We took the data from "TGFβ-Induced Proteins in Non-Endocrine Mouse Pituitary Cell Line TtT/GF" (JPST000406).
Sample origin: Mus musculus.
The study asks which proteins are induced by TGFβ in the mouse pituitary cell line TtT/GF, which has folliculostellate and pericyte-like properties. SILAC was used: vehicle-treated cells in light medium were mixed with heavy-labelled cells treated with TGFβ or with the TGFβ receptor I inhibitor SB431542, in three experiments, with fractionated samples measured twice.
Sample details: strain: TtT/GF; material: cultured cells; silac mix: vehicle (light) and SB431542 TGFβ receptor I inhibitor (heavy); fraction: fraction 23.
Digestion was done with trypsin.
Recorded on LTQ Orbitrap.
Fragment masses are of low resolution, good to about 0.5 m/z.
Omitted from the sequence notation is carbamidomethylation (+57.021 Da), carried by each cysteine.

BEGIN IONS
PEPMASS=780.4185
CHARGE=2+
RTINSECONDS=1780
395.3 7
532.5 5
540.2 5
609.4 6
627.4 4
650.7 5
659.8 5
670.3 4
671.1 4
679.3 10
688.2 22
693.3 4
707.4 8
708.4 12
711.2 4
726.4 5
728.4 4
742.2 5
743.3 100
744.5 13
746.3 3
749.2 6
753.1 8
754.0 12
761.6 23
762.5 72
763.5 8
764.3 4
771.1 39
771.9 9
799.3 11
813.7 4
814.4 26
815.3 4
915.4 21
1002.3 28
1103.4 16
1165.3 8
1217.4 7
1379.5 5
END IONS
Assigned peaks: y3+ (395.3) | y6+ (743.3) | y7+ (814.4) | y8+ (915.4) | y9+ (1002.3) | y10+ (1103.4) | y11+ (1217.4) | y11++ (609.4) | y12++ (659.8) | y13++ (688.2) | b8+ (746.3) | b12+ (1165.3) | b14+ (1379.5) | y6-NH3+ (726.4) | y13-H2O++ (679.3) | b6-H2O+ (540.2) | b8-H2O+ (728.4) | b9-H2O+ (799.3) | parent-H2O++ (771.1) | y6+ isotope (744.5) | y7+ isotope (815.3)
Peptide call: ALGTNTSTAPNHTLR[Label:13C(6)], 0.99
Elemental formula: C58[13C]6H108N22O23
Calculated monoisotopic mass: 1558.8159 Da
Explained intensity: 63%
Cleavages seen: 10 of 14
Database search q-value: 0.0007
Source protein: E3 SUMO-protein ligase RanBP2 (Ranbp2, Q9ERU9)
Organism: Mus musculus
Precursor neutral mass: 1558.822 Da